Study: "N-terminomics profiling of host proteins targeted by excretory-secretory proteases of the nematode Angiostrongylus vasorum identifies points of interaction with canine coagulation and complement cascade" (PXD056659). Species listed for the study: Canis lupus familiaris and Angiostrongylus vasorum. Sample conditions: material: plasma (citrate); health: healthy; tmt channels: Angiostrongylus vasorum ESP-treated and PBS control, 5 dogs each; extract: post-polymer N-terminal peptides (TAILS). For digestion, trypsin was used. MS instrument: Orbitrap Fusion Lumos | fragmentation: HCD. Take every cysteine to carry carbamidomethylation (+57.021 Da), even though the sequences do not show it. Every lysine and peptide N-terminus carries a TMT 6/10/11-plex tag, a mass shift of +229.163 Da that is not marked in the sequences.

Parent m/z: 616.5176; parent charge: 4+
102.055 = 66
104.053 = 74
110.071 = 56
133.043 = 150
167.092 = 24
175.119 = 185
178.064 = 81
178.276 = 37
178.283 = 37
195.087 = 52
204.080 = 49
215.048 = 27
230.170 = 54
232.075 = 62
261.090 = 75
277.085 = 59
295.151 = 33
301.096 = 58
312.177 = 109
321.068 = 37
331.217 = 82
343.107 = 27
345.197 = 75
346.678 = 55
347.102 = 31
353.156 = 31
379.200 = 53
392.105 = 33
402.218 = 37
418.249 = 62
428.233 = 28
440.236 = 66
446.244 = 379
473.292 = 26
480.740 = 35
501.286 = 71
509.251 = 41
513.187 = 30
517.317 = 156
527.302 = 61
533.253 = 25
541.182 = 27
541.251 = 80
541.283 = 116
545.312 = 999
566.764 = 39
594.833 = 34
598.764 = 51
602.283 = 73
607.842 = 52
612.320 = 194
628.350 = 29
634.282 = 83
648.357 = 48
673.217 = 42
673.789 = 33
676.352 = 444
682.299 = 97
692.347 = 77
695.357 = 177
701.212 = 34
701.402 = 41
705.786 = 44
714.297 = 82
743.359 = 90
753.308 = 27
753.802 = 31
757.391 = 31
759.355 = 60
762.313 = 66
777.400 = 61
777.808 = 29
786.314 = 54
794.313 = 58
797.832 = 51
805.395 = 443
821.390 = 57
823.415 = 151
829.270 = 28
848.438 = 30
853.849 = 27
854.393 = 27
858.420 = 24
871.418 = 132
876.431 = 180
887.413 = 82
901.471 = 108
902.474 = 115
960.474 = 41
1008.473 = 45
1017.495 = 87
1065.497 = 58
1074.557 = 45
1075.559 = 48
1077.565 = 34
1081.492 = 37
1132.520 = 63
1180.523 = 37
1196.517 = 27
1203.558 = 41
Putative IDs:
- DTVMEACCADGHQM(ox)ATQHR: 0.75
- DTVMEACCADGH(ox)QMATQHR: 0.25
The fragments leave the site open.
Source protein: Fibulin-1 (FBLN1, A0A8P0P8W2) | Protein positions: 86-104 | Precursor neutral mass: 2462.041 Da
Interpreted peaks (first sequence): 545.312 b3; 676.352 b4; 805.395 b5; 446.244 b2; 612.320 y5; 175.119 y1; 876.431 b6; 695.357 y6-CH4SO; 517.317 a3; 823.415 y7-CH4SO; 133.043 Imm-C(cam); 541.283 y4; 312.177 y2; 682.299 y12-CH4SO^2; 1017.495 y9-CH4SO; 634.282 y11^2; 887.413 y7; 714.297 y12^2; 541.251 y9^2; 345.197 b1; 261.090 int. ME; 104.053 Imm-M; 602.283 y11-CH4SO^2; 102.055 Imm-E; 762.313 y13-CH4SO^2; 440.236 y3; 1132.520 y10-CH4SO; 418.249 a2; 232.075 int. AC; 527.302 b3-H2O; 777.400 a5; 759.355 y6; 794.313 y13^2; 110.071 Imm-H; 230.170 whole tag; 195.087 int. GH; 598.764 y10^2; 204.080 int. AC-CO; 648.357 a4; 705.786 y12-NH3^2; 960.474 y8-CH4SO; 1203.558 y11-CH4SO; 509.251 y9-CH4SO^2; 566.764 y10-CH4SO^2; 1081.492 y9; 321.068 int. CC; 295.151 y2-NH3; 392.105 int. ACC; 347.102 int. CAD; 848.438 a6; 428.233 b2-H2O; 167.092 int. GH-CO; 858.420 b6-H2O